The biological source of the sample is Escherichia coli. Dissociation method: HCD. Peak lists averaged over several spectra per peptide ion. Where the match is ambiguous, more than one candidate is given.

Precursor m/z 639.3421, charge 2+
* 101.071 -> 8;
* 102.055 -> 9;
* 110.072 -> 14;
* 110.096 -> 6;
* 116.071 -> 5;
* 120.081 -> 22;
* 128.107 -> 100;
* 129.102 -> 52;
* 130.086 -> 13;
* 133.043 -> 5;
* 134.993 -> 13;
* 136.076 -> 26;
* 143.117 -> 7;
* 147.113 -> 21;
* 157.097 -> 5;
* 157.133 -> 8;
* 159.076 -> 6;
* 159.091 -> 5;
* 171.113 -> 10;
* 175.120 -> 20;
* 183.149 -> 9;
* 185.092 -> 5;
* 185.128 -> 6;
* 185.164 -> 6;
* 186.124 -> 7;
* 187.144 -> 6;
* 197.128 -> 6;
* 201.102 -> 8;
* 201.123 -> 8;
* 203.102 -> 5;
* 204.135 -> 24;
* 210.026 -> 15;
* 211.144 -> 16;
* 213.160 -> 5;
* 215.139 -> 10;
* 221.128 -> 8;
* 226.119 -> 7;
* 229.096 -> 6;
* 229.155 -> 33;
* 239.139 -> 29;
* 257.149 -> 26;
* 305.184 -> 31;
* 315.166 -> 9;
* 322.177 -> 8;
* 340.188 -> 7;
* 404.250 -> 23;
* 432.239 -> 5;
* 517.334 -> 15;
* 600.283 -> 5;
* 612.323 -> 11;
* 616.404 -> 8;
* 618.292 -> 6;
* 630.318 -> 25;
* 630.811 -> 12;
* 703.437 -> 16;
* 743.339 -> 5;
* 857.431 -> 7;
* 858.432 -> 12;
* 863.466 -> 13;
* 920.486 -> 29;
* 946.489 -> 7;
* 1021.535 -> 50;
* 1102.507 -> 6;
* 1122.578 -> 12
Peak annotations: 147.113 (y1) | 204.135 (y2) | 305.184 (y3) | 404.250 (y4) | 517.334 (y5) | 616.404 (y6) | 703.437 (y7) | 863.466 (y8) | 432.239 (y8^2+) | 920.486 (y9) | 1021.535 (y10) | 1122.578 (y11) | 257.149 (b2) | 129.102 (y1-H2O) | 130.086 (y1-NH3) | 186.124 (y2-H2O) | 239.139 (b2-H2O) | 340.188 (b3-H2O) | 743.339 (b7-H2O) | 128.107 (a1) | 229.155 (a2) | 159.076 (TG internal) | 185.092 (TT-H2O internal) | 185.164 (VI-CO internal) | 201.123 (VT internal) | 203.102 (TT internal) | 213.160 (VI internal) | 133.043 (imm(C(cam)))
Interpretation: (+42.01)-LTTGC(+57.02)SVIVTGK - almost certain
Molecular formula: C54H96N14O19S; Matched intensity: 61%; Backbone bonds with an ion: 11 of 11; Species: Escherichia coli; Order not shown by the fragments: none